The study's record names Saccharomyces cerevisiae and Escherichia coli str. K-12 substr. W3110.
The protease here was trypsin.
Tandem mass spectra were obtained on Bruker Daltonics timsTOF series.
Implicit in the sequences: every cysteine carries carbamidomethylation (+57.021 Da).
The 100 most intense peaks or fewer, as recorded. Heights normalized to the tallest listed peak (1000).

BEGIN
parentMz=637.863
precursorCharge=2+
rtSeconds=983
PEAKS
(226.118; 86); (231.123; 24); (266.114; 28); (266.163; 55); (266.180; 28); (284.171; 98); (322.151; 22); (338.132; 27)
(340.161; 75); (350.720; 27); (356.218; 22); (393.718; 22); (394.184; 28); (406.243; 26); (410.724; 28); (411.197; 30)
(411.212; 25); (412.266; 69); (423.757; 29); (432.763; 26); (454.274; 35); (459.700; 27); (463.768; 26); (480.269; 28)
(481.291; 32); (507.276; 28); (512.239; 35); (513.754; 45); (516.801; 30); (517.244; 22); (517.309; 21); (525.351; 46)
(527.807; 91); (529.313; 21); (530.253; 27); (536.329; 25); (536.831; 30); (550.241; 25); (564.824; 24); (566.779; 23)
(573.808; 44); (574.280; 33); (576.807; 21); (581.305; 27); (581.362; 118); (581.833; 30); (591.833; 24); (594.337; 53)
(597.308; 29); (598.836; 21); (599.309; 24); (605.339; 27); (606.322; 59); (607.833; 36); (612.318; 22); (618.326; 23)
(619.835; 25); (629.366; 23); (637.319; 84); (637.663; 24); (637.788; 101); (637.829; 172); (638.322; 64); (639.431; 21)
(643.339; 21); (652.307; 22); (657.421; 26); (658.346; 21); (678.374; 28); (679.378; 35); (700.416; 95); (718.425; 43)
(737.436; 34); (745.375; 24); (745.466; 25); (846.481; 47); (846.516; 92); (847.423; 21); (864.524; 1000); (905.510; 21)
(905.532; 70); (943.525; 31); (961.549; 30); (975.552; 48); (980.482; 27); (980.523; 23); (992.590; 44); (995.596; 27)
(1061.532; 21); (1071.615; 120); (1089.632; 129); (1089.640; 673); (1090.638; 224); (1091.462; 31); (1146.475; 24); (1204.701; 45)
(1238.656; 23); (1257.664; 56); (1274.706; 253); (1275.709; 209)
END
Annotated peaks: 284.17 [y2] | 412.27 [y3] | 525.35 [y4] | 864.52 [y7] | 432.76 [y7^2] | 992.59 [y8] | 1089.64 [y9] | 411.20 [b4] | 266.16 [y2-H2O] | 846.52 [y7-H2O] | 423.76 [y7-H2O^2] | 975.55 [y8-NH3] | 266.11 [b3-NH3] | 226.12 [internal PQ] | 340.16 [internal NPQ] | 356.22 [internal ELL] | 581.36 [internal PELLK] | 718.43 [internal PELLKH] | 1090.64 [y9 M+1]
Top hit: ANPQPELLKHK [confident]
Mods: none
Calculated mass: 1273.7143 Da
Share of listed intensity explained: 45%
Cleavages seen: 6 of 10
Neutral mass: 1273.711 Da
Order not fixed by the main ion series: A1-N2, P5-L7, H10-K11